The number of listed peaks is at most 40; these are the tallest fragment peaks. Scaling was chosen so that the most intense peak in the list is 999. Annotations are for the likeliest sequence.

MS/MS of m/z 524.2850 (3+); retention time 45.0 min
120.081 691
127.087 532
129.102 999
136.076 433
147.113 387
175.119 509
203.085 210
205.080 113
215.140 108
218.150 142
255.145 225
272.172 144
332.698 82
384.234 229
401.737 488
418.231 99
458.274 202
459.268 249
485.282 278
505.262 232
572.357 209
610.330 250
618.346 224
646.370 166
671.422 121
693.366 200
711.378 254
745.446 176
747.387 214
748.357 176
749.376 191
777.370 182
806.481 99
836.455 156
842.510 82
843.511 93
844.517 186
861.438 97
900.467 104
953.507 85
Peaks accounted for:
147.113: y1+
218.150: y2+
418.231: y4+
505.262: y5+
618.346: y6+
747.387: y7+
384.234: b3+
610.330: b5+
711.378: b6+
953.507: b8+
129.102: y1-H2O+
693.366: b6-H2O+
Putative IDs: {"RNIPETLELSAEAK": "almost certain"}
Modified residues: none
Formula: C67H115N19O24
Monoisotopic mass: 1569.8362 Da
Share of listed intensity explained: 34%
From protein: RNA-binding protein 33 (Rbm33, Q9CXK9)
Precursor neutral mass: 1569.833 Da

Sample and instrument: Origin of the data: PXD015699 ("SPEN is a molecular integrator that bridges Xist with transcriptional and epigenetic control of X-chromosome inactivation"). Source species: Mus musculus. Recorded for this sample: material: nuclear extract; extract: GFP-trap immunoprecipitate. Digestion was done with trypsin. Note that the data were acquired on Q Exactive HF-X with HCD fragmentation.